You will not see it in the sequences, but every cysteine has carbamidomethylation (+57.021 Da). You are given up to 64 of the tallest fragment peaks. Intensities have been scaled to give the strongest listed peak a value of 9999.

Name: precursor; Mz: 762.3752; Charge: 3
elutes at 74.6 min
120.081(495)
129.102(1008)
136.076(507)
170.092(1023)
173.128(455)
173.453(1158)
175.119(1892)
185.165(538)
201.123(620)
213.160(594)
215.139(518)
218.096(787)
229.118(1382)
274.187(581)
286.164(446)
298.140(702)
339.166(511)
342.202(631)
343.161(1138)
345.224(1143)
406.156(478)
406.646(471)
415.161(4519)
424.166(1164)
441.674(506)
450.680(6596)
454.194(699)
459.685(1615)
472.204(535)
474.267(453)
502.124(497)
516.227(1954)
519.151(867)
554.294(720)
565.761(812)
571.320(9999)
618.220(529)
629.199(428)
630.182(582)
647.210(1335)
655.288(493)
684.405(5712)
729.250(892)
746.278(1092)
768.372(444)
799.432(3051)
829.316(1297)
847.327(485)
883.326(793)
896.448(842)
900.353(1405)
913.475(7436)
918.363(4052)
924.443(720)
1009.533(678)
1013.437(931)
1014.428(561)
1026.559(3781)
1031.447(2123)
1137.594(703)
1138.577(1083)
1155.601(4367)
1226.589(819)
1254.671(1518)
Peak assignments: 175.12 y1 +R, 274.19 y2 +V, 345.22 y3 +A, 474.27 y4 +E, 571.32 y5 +P, 286.16 y5²⁺, 684.41 y6 +L, 799.43 y7 +D, 913.48 y8 +N, 1026.56 y9 +L, 1155.60 y10 +E, 1254.67 y11 +V, 519.15 b4, 647.21 b5 +Q, 746.28 b6 +V, 847.33 b7 +T, 918.36 b8 +A, 1031.45 b9 +L, 554.29 y5-NH3, 896.45 y8-NH3, 1009.53 y9-NH3, 1137.59 y10-H2O, 1138.58 y10-NH3, 502.12 b4-NH3, 629.20 b5-H2O, 630.18 b5-NH3, 729.25 b6-NH3, 829.32 b7-H2O, 900.35 b8-H2O, 1013.44 b9-H2O, 1014.43 b9-NH3, 173.13 int VT-CO, 185.17 int LV-CO, 201.12 int VT, 213.16 int LV, 229.12 int VE, 298.14 int PEA, 342.20 int LVE, 343.16 int DQV, 472.20 int ELND
Top hit: QCDDQVTALVELNDLPEAVR
Assignment confidence: very high, 99%
Competing matches: none in contention
Mods: only the fixed ones; Chemical formula: C95H157N27O36S; Calculated monoisotopic mass: 2284.1005 Da; Explained intensity: 70%; Cleavages seen: 16 of 19; Source protein: Hydrogenase-4 component G, large subunit (hyfG, A0AA86ANG5); Protein's organism: Sulfurospirillum multivorans; Order not shown by the fragments: Q1-D4

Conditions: The study's record names Sulfurospirillum multivorans and Sulfurospirillum cavolei NBRC 109482. The sample: material: cells; extract: crude extract, short SDS gel cleanup. For digestion, trypsin was used. Fragment spectra were generated by HCD and measured on Orbitrap Fusion.